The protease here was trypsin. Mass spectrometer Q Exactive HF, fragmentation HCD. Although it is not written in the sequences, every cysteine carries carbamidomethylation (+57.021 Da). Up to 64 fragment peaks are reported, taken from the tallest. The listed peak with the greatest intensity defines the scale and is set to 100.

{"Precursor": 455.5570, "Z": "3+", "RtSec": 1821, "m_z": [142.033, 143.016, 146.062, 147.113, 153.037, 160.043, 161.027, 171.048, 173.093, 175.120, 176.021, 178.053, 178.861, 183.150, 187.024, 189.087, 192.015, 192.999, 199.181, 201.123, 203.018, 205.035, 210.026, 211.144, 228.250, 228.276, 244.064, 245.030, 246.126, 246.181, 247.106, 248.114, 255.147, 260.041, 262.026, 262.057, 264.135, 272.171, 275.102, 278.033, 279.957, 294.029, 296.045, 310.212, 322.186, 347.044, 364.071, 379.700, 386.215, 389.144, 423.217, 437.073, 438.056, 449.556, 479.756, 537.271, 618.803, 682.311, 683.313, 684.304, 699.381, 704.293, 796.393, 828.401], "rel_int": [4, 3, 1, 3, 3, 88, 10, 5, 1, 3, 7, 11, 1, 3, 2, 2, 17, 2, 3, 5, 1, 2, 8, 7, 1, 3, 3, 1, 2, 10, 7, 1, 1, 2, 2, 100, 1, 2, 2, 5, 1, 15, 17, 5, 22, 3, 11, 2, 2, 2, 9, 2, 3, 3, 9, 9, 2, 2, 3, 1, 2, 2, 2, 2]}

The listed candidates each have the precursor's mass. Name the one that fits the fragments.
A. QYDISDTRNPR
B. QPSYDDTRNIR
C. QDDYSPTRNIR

A
b and y ions that find a matching peak: 9 for A, 2 for B and 2 for C.

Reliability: 99%
Labelled peaks:
| m/z | ion |
|---|---|
| 322.186 | y5(2+) |
| 479.756 | y8(2+) |
| 537.271 | y9(2+) |
| 423.217 | y7(2+) |
| 449.556 | p-H2O(3+) |
| 175.120 | y1 |
| 275.102 | b2-NH3 |
| 272.171 | y2 |
| 828.401 | y7-NH3 |
| 379.700 | y6(2+) |
| 386.215 | y3 |
| 704.293 | b6-H2O |
| 618.803 | y10(2+) |
| 389.144 | b3-H2O |
| 264.135 | a2 |
| 255.147 | y2-NH3 |